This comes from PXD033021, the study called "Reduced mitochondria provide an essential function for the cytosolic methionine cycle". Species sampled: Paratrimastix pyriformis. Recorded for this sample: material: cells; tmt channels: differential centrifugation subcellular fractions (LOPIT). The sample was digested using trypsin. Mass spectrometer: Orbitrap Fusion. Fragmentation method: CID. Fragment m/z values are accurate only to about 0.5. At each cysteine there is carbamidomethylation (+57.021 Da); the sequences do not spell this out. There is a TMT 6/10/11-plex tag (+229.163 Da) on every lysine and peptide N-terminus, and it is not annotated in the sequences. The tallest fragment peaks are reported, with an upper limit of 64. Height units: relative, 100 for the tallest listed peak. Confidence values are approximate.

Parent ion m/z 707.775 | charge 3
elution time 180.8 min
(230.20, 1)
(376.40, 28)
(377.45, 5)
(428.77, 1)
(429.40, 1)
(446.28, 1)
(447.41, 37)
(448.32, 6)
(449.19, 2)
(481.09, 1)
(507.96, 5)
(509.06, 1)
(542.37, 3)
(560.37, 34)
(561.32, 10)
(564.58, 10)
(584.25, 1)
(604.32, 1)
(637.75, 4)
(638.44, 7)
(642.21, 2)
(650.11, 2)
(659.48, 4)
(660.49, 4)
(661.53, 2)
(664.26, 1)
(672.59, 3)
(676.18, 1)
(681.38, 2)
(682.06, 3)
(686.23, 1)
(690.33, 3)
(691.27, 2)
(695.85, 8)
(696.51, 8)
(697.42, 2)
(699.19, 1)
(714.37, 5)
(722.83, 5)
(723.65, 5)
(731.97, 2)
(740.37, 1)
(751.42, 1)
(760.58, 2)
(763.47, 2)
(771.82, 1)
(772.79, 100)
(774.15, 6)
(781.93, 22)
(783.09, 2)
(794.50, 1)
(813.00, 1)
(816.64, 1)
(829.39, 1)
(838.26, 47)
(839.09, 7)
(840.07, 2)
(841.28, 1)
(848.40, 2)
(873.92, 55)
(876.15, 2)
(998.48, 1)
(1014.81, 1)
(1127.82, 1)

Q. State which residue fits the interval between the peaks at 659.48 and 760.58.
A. The gap amounts to 101.10; the matching residue is threonine (T) at residue mass 101.05.

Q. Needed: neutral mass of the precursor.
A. The value is 2120.303 Da, the product of (m/z − 1.00728) and 3.

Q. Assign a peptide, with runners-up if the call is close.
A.
1. VIAAPLYGLFSTVLAK (0.99)

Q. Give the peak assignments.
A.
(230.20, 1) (unassigned)
(376.40, 28) (y(1))
(377.45, 5) (y(1) isotope)
(428.77, 1) (unassigned)
(429.40, 1) (unassigned)
(446.28, 1) (unassigned)
(447.41, 37) (y(2))
(448.32, 6) (y(2) isotope)
(449.19, 2) (unassigned)
(481.09, 1) (unassigned)
(507.96, 5) (b(8) 2+)
(509.06, 1) (unassigned)
(542.37, 3) (y(3)-H2O)
(560.37, 34) (y(3))
(561.32, 10) (y(3) isotope)
(564.58, 10) (b(9) 2+)
(584.25, 1) (unassigned)
(604.32, 1) (unassigned)
(637.75, 4) (unassigned)
(638.44, 7) (unassigned)
(642.21, 2) (unassigned)
(650.11, 2) (unassigned)
(659.48, 4) (y(4))
(660.49, 4) (unassigned)
(661.53, 2) (unassigned)
(664.26, 1) (unassigned)
(672.59, 3) (b(11)-H2O 2+)
(676.18, 1) (unassigned)
(681.38, 2) (unassigned)
(682.06, 3) (unassigned)
(686.23, 1) (unassigned)
(690.33, 3) (unassigned)
(691.27, 2) (unassigned)
(695.85, 8) (unassigned)
(696.51, 8) (unassigned)
(697.42, 2) (unassigned)
(699.19, 1) (unassigned)
(714.37, 5) (unassigned)
(722.83, 5) (unassigned)
(723.65, 5) (unassigned)
(731.97, 2) (b(12) 2+)
(740.37, 1) (unassigned)
(751.42, 1) (unassigned)
(760.58, 2) (y(5))
(763.47, 2) (unassigned)
(771.82, 1) (unassigned)
(772.79, 100) (b(13)-H2O 2+)
(774.15, 6) (unassigned)
(781.93, 22) (b(13) 2+)
(783.09, 2) (unassigned)
(794.50, 1) (unassigned)
(813.00, 1) (unassigned)
(816.64, 1) (unassigned)
(829.39, 1) (unassigned)
(838.26, 47) (b(14) 2+)
(839.09, 7) (unassigned)
(840.07, 2) (unassigned)
(841.28, 1) (unassigned)
(848.40, 2) (unassigned)
(873.92, 55) (b(15) 2+)
(876.15, 2) (unassigned)
(998.48, 1) (unassigned)
(1014.81, 1) (unassigned)
(1127.82, 1) (unassigned)

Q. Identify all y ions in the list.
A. y1, y2, y3, y4 and y5.

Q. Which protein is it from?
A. Eukaryotic translation initiation factor 2 subunit alpha (PAPYR_1925, A0ABQ8UTP2), residues 223 to 238.